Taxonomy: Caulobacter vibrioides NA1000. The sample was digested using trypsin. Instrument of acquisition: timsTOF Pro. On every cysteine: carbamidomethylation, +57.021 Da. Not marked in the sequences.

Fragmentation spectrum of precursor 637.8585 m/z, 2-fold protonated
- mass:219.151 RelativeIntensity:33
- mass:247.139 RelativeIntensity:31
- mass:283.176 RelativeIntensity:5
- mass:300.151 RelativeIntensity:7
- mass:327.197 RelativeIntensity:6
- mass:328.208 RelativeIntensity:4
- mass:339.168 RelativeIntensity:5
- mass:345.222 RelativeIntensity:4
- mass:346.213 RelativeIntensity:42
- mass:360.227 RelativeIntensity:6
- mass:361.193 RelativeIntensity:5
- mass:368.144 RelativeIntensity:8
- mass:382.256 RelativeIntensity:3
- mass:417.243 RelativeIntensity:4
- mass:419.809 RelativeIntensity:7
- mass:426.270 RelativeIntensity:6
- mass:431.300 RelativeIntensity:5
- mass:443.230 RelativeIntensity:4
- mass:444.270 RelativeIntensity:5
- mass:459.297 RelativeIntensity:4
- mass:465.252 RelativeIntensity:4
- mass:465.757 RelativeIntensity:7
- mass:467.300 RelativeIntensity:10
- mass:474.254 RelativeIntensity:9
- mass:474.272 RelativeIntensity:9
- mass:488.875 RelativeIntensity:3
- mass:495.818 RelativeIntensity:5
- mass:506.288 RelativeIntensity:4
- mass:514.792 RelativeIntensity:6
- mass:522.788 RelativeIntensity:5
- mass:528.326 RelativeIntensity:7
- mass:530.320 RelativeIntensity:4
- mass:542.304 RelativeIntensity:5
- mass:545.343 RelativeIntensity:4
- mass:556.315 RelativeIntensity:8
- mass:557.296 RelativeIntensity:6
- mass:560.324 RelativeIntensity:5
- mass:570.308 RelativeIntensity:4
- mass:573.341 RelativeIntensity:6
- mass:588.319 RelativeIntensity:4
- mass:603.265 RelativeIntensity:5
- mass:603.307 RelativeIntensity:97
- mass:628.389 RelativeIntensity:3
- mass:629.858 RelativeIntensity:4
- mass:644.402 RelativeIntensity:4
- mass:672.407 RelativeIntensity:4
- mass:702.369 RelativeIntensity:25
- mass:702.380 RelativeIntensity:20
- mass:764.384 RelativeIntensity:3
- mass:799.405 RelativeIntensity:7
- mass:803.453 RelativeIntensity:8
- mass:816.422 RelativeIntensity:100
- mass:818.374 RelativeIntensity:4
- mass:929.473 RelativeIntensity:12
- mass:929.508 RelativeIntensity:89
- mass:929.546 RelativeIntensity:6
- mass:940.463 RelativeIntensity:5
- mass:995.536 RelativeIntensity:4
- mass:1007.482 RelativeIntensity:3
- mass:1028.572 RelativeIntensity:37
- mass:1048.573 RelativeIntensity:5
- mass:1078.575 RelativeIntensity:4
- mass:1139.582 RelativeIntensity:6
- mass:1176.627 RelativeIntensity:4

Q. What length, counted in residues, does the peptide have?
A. Length: 11 residues.

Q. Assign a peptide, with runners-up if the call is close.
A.
* VFVLNVEEAVR 0.99

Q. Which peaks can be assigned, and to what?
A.
a2	219.151
y3	345.222
b3	346.213
internal-FVL	360.227
internal-VLNV	426.270
a4	431.300
b4	459.297
y8++	465.252
y4	474.272
y9++	514.792
a5	545.343
b5-NH3	556.315
b5	573.341
y10++	588.319
y5	603.307
b6	672.407
y6	702.380
y7-NH3	799.405
y7	816.422
y8	929.508
y9	1028.572